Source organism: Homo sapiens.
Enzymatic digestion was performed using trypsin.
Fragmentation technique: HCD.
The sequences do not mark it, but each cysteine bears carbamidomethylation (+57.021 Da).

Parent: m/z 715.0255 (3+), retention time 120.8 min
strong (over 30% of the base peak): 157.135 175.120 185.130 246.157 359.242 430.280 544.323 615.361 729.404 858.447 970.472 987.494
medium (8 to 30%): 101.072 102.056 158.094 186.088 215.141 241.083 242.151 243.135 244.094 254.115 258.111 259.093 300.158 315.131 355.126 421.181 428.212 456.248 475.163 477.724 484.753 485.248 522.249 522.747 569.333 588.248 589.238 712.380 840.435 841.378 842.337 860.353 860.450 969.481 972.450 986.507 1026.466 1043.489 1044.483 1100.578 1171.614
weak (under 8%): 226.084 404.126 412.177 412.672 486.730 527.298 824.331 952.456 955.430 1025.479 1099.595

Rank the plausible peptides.
IADQCPSSLAIQ[+0.9840]ENANALAR 0.99

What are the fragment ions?
858.447: y8; 987.494: y9; 729.404: y7; 544.323: y5; 615.361: y6; 246.157: y2; 175.120: y1; 185.130: b2; 157.135: a2; 430.280: y4; 359.242: y3; 970.472: y9-17; 1044.483: b10 iso1; 842.337: b8-17; 1100.578: y10; 1043.489: b10; 588.248: b5; 969.481: y9-18; 244.094: internal DQ; 456.248: internal PSSLA; 972.450: b9; 243.135: internal IQ[+0.9840]; 485.248: y9-18^2; 569.333: internal PSSLAI; 241.083: internal Q[+0.9840]E-18; 1026.466: b10-17; 102.056: imm E; 428.212: b4; 101.072: imm Q; 300.158: b3; 712.380: y7-17; 215.141: internal IQ[+0.9840]-28; 315.131: internal ADQ; 1171.614: y11; 840.435: y8-18; 186.088: internal NA; 475.163: internal ADQC; 158.094: y1-17; 259.093: internal Q[+0.9840]E; 404.126: internal DQC; 527.298: y5-17; 955.430: b9-17; 1025.479: b10-18

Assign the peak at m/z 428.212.
The peak at m/z 428.212 comes from b4, that is, the first 4 residues (IADQ), charge 1+.

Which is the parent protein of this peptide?
Fructose-bisphosphate aldolase B (ALDOB, P05062), residues 154 to 173.

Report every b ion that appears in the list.
b2, b3, b4, b5, b9 and b10.

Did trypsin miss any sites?
None.